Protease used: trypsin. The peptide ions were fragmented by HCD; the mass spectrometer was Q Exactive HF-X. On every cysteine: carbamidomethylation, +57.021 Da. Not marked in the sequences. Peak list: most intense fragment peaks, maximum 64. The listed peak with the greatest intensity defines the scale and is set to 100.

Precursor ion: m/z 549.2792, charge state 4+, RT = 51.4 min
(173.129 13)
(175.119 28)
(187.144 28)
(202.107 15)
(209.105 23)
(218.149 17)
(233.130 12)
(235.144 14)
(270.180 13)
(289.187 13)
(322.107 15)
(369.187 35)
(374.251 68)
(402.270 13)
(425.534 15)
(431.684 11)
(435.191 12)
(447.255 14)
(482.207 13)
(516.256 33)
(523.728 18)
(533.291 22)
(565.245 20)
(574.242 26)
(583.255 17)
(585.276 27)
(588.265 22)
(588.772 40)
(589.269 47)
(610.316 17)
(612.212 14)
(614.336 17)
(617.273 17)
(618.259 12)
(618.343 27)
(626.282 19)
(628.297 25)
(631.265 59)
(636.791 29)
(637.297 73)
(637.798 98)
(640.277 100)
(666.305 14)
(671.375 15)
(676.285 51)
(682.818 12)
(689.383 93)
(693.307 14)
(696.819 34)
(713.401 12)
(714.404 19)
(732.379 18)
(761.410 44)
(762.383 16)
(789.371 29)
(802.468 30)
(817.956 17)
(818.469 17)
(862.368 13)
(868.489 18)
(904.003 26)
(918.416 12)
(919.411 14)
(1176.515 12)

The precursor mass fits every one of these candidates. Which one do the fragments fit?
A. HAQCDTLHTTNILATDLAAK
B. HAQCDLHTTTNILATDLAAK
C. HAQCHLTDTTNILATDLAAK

Option: B; peptide: HAQCDLHTTTNILATDLAAK.

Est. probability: 99%
Identified fragments:
b2: 209.105
y2: 218.149
y3: 289.187
y4: 402.270
b7++: 431.684
b8++: 482.207
b9-H2O++: 523.728
b10++: 583.255
b5: 612.212
y6: 618.343
b11-H2O++: 631.265
b11++: 640.277
y7-H2O: 671.375
y7: 689.383
b12++: 696.819
y8: 802.468
b7: 862.368